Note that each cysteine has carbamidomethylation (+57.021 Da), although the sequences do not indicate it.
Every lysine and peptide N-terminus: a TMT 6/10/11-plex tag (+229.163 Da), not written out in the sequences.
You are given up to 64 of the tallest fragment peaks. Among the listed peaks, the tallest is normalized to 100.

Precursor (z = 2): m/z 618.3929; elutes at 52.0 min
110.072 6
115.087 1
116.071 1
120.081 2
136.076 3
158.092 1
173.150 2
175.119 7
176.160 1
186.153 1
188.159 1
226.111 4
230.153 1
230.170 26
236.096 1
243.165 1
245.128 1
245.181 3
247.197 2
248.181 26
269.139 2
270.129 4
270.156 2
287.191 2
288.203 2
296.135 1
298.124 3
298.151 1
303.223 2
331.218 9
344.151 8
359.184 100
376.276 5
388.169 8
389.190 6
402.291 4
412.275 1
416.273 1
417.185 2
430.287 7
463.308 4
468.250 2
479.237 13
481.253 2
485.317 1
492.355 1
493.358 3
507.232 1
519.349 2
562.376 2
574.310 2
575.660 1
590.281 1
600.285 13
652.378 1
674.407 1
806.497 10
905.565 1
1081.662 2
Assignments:
* 376.28 = y1
* 463.31 = y2
* 562.38 = y3
* 806.50 = y5
* 905.57 = y6
* 331.22 = b1
* 430.29 = b2
* 674.41 = b4
* 412.28 = b2-H2O
* 303.22 = a1
* 402.29 = a2
* 120.08 = imm(F)
* 230.17 = intact tag
Shortlist:
#1 TVPFVSK | 90%
Elemental formula: C53[13C]8H100N10[15N]2O14
Calculated mass: 1234.7691 Da
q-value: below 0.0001
Species: Synechococcus elongatus
Observed mass: 1234.771 Da
Residues the ladder does not order: P3-F4

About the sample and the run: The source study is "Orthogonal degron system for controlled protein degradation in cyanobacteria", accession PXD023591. Sample organism: Synechococcus elongatus PCC 7942 = FACHB-805. Experimental condition: strain: PCC 7942; method: TMT labelling, nanoLC-MS/MS Q Exactive HF-X, HCD DDA; mixed conditions: uninduced, 2 h induced, 4 h induced degron system (3 replicates each). enzyme=trypsin.